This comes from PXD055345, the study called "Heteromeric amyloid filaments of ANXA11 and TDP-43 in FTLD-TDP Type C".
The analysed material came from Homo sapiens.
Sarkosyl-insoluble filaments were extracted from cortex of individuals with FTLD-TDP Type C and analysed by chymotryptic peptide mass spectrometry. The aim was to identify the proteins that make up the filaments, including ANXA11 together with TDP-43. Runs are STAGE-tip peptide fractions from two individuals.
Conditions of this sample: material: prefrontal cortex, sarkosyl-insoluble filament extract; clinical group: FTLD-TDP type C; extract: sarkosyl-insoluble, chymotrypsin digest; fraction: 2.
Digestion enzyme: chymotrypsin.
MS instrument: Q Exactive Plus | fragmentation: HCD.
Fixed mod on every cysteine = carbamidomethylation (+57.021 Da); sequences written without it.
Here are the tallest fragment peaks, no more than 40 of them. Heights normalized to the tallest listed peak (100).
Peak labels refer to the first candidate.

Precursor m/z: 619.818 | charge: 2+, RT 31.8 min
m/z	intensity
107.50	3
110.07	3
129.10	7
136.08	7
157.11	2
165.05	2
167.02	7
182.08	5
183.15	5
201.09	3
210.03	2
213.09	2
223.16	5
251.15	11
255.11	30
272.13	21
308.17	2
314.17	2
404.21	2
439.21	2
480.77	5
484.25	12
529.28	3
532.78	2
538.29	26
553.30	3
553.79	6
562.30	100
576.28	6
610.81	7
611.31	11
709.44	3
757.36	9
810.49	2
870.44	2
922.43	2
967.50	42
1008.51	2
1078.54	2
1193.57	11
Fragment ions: 136.08 = imm(Y) | 182.08 = y1 | 255.11 = b2-17 | 272.13 = b2 | 484.25 = y9^2+ | 529.28 = b10^2+ | 553.79 = y10-17^2+ | 562.30 = y10^2+ | 610.81 = parent-18^2+ | 611.31 = parent-17^2+ | 757.36 = y7 | 870.44 = y8 | 967.50 = y9
Top candidate: DRPIGGR(me2)GGYY
Estimated confidence: 80%
Could also be: none close
Precursor neutral mass: 1237.621 Da